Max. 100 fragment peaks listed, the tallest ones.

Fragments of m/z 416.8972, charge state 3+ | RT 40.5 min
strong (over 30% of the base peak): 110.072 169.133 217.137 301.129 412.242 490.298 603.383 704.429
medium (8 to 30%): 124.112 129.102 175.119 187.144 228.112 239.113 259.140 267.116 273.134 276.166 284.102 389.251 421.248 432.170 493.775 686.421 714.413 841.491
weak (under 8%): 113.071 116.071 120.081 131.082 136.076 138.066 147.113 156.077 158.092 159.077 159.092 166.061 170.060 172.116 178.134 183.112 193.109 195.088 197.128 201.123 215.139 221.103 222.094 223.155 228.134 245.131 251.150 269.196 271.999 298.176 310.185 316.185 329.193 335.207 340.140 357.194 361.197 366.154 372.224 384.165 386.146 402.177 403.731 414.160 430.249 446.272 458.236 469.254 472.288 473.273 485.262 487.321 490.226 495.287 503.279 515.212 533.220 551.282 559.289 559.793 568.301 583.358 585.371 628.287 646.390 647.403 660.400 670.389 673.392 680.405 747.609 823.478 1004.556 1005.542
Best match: LMYHTITLTR
Estimated probability: 99%
Could also be: none
Modified residues: none; Formula: C56H93N15O15S; Theoretical neutral mass: 1247.6696 Da; Matched intensity: 66%; Backbone bonds with an ion: 9 of 9; From protein: C-terminal-binding protein 1 (CTBP1, Q13363); Residues: 74-83; Stretches of unproven order: none
Ion assignments: {"y6+": 704.43, "YH internal": 301.13, "y7-H2O++": 412.24, "imm. H": 110.07, "y4+": 490.30, "y5+": 603.38, "a2+": 217.14, "y1+": 175.12, "y6-H2O+": 686.42, "y3+": 389.25, "y7++": 421.25, "HT internal": 239.11, "b4++": 273.13, "y7+": 841.49, "MYH internal": 432.17, "y2-NH3+": 259.14, "TI-CO internal": 187.14, "y8-H2O++": 493.78, "y2+": 276.17, "imm. Y": 136.08, "TI internal": 215.14, "YHT internal": 402.18, "y7-H2O+": 823.48, "y1-NH3+": 158.09, "b2+": 245.13, "y3-NH3+": 372.22, "y4-NH3+": 473.27, "TI-H2O internal": 197.13, "YHT-H2O internal": 384.17, "b5-H2O+": 628.29, "TIT-H2O internal": 298.18, "MYHT internal": 533.22, "HT-H2O internal": 221.10, "y9++": 568.30, "y4-H2O+": 472.29, "y8+": 1004.56, "y9-H2O++": 559.29, "y5-H2O+": 585.37, "TIT internal": 316.19}

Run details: The sample was prepared from Homo sapiens. Fragmentation mode: HCD.